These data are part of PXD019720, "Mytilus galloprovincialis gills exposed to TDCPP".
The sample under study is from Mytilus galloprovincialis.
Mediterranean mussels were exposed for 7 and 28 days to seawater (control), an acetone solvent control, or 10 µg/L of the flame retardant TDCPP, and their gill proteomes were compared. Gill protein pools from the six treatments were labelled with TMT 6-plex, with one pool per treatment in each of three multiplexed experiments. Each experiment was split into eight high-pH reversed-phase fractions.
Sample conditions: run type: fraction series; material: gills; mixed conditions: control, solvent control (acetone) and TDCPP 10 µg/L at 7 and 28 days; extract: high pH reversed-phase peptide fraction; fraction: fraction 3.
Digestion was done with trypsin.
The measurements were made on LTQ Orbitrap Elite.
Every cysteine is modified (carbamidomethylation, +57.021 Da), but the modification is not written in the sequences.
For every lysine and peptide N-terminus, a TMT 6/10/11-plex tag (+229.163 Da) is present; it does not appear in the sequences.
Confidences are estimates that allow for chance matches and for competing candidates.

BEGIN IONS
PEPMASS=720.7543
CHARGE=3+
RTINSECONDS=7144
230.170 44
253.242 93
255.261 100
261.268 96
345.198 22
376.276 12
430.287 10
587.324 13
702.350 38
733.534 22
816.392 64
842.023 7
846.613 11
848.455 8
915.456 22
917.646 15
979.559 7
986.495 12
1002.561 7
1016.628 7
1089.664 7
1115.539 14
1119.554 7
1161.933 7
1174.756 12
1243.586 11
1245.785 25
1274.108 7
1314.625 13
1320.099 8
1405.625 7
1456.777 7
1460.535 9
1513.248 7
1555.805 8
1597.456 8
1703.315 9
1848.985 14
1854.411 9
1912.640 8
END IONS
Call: DLEDNVAEQAIKK
Match probability: 99%
Monoisotopic mass: 2159.2406 Da; Precursor error: +0.2 ppm; Backbone bonds with an ion: 11 of 12; From protein: Outer dynein arm-docking complex subunit 4 (MGAL_10B020476, A0A8B6DRX3); Species: Mytilus galloprovincialis; Order not shown by the fragments: L2-E3
Assigned peaks: cleaved tag 230.170; b1+ 345.198; y1+ 376.276; a2+ 430.287; b3+ 587.324; b4+ 702.350; y2+ 733.534; b5+ 816.392; y3+ 846.613; b6+ 915.456; y4+ 917.646; b7+ 986.495; b8+ 1115.539; y6+ 1174.756; b9+ 1243.586; y7+ 1245.785; b10+ 1314.625